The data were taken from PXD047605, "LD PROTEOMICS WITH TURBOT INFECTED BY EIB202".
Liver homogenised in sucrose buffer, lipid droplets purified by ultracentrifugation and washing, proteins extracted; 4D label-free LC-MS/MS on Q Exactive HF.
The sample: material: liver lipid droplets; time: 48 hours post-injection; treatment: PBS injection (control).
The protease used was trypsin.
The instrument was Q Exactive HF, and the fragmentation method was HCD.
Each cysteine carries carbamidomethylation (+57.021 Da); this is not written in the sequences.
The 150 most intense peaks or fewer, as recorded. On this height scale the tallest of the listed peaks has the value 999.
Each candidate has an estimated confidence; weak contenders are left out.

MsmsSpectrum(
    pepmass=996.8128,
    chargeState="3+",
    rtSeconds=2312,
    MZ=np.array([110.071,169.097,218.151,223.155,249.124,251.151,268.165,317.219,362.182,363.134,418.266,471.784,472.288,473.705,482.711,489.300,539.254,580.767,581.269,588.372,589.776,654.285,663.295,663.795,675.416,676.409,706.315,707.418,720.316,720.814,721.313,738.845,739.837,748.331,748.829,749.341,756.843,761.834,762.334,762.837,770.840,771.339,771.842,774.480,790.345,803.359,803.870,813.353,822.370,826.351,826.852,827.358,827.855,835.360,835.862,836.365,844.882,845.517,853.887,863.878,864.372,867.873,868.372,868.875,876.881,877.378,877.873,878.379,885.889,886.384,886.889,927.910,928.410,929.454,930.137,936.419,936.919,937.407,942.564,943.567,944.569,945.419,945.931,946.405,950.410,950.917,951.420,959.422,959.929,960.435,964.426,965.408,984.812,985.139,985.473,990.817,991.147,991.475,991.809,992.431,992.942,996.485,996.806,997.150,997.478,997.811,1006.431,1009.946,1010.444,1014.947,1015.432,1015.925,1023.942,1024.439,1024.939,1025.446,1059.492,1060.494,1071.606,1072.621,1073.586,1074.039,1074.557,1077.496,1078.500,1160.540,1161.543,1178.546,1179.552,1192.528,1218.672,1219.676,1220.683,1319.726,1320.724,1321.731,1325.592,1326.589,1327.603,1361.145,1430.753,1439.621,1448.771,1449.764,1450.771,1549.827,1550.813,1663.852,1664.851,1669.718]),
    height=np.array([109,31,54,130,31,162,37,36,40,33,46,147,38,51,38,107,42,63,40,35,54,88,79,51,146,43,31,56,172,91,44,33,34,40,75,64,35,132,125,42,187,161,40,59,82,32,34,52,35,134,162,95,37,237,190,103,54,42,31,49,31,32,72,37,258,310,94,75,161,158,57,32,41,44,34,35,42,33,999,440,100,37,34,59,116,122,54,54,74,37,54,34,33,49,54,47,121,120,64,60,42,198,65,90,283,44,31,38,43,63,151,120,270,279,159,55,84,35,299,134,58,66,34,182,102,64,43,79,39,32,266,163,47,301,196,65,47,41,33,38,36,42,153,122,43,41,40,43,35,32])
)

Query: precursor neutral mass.
2987.417 Da. Working: subtract the proton mass 1.00728 from the m/z, then multiply by 3.

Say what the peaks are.
y2 +AK = 218.15; y3 +V = 317.22; y4 +T = 418.27; y5 +A = 489.30; y6 +V = 588.37; y8 +VS = 774.48; y9 +A = 845.52; y10 +P = 942.56; y10^2 = 471.78; y11 +E = 1071.61; y12 +F = 1218.67; y13 +T = 1319.73; y14 +E = 1448.77; y15 +T = 1549.83; y16 +N = 1663.85; b2 +HI = 251.15; b7 = 790.35; b8 +S = 877.38; b9 +S = 964.43; b9^2 = 482.71; b10 +I = 1077.50; b10^2 = 539.25; b11 +T = 1178.55; b11^2 = 589.78; b12 +M(ox) = 1325.59; b12^2 = 663.30; b13 +N = 1439.62; b13^2 = 720.32; b14^2 +T = 770.84; b15 +E = 1669.72; b15^2 = 835.36; b16^2 +T = 885.89; b17^2 +F = 959.42; b18^2 +E = 1023.94; y14-18 = 1430.75; y26-17^2 = 1361.15; b3-18 = 362.18; b9-18 = 946.41; b9-18^2 = 473.71; b10-18 = 1059.49; b11-18 = 1160.54; b11-18^2 = 580.77; b12-18^2 = 654.29; b14-18^2 = 761.83; b15-18^2 = 826.35; b15-17^2 = 826.85; b16-18^2 = 876.88; b17-18^2 = 950.41; b18-18^2 = 1014.95; b18-17^2 = 1015.43; b22-17^2 = 1192.53; a2 = 223.16; a9 = 936.42; precursor-18^3 = 990.82; precursor-17^3 = 991.15; PA internal = 169.10; TF internal = 249.12; PAV internal = 268.17; TM(ox)N internal = 363.13; imm(H) = 110.07; y10^2 isotope = 472.29; b11-18^2 isotope = 581.27; b12^2 isotope = 663.80; b13^2 isotope = 720.81; b13^2 2nd isotope = 721.31; b14-18^2 isotope = 762.33; b14-18^2 2nd isotope = 762.84; b14^2 isotope = 771.34; b14^2 2nd isotope = 771.84; b15-17^2 isotope = 827.36; b15-17^2 2nd isotope = 827.86; b15^2 isotope = 835.86; b15^2 2nd isotope = 836.37; b8 isotope = 878.38; b16^2 isotope = 886.38; b16^2 2nd isotope = 886.89; y10 isotope = 943.57; y10 2nd isotope = 944.57; b17-18^2 isotope = 950.92; b17-18^2 2nd isotope = 951.42; b17^2 isotope = 959.93; b17^2 2nd isotope = 960.44; precursor-17^3 isotope = 991.48; precursor-17^3 2nd isotope = 991.81; b18-17^2 isotope = 1015.93; b18^2 isotope = 1024.44; b18^2 2nd isotope = 1024.94; b18^2 3rd isotope = 1025.45; b10-18 isotope = 1060.49; b10 isotope = 1078.50; b11-18 isotope = 1161.54; b11 isotope = 1179.55; y12 isotope = 1219.68; y12 2nd isotope = 1220.68; y13 isotope = 1320.72; y13 2nd isotope = 1321.73; b12 isotope = 1326.59; b12 2nd isotope = 1327.60; y14 isotope = 1449.76; y14 2nd isotope = 1450.77; y16 isotope = 1664.85

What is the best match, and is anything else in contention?
* HIEGTHDSSITM(ox)NTETFEPAVSVATVAK, firm